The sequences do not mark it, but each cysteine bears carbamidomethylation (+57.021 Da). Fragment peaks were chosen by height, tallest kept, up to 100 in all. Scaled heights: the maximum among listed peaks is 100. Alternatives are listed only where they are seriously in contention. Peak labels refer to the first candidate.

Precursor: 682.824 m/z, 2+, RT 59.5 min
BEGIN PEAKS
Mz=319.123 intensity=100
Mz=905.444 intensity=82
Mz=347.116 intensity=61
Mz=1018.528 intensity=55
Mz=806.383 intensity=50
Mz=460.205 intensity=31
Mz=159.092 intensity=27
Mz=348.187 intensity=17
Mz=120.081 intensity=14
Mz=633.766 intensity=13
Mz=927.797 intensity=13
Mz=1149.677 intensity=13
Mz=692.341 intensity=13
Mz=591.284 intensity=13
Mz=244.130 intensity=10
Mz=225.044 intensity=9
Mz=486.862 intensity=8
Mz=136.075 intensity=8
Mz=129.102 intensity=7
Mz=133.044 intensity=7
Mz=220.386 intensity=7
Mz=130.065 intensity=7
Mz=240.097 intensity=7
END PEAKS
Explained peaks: 348.19 -> y4, 591.28 -> y6, 692.34 -> y7, 806.38 -> y8, 905.44 -> y9, 1018.53 -> y10, 347.12 -> b2, 460.21 -> b3, 129.10 -> y1-H2O, 244.13 -> y3-NH3, 133.04 -> a1, 319.12 -> a2, 159.09 -> immonium W
Match: CWLVNTGWSGGK - secure, 99%
Modifications: only the fixed ones; Formula: C61H89N17O17S; Explained intensity: 83%; Backbone bonds with an ion: 6 of 11; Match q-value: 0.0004; Neutral mass: 1363.633 Da; Residues whose order the peaks leave open: C1-W2, G7-W8, S9-K12

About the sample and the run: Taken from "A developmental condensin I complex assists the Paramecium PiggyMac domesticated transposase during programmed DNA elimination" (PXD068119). This sample is of Paramecium tetraurelia origin. Enzyme: trypsin. Acquired on timsTOF Pro 2.